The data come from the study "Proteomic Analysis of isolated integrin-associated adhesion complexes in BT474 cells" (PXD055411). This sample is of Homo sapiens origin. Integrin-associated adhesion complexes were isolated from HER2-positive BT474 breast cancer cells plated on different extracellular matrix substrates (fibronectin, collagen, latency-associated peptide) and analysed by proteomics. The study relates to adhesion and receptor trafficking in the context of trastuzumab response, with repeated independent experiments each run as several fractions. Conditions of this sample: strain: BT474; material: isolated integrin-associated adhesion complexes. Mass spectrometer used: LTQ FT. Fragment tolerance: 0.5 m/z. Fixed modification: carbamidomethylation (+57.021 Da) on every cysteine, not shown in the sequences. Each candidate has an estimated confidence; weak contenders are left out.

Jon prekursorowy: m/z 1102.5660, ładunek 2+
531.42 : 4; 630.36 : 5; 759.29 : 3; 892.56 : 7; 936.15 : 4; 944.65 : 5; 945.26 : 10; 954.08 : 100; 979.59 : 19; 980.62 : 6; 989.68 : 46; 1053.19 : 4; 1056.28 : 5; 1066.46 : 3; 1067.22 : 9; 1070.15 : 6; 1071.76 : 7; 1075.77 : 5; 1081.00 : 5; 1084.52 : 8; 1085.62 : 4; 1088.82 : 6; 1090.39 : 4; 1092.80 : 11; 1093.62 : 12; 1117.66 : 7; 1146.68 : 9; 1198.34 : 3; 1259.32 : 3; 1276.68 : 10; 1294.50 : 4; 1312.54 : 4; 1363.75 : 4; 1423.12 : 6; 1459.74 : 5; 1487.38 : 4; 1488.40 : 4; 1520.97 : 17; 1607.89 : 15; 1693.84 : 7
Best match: LLAPSDSP[+15.9949]EWLSFDVTGVVR
Assignment confidence: 0.95
Other candidates: none found
Theoretical neutral mass: 2203.1161 Da
Intensity explained: 67%
Source protein: Transforming growth factor beta-1 proprotein (TGFB1, P01137)
Species: Homo sapiens
Order taken from the database: P4-D6, P8-W10, T16-R20
Peaks accounted for:
y17++ 954.08
y18++ 989.68
y9+ 979.59
y13+ 1520.97
y14+ 1607.89
p-H2O++ 1093.62
y10+ 1092.80
y17-H2O++ 945.26
a10+ 1084.52
y8+ 892.56
y9+ iso1 980.62
b13+ 1459.74
y10-NH3+ 1075.77
y6+ 630.36
y5+ 531.42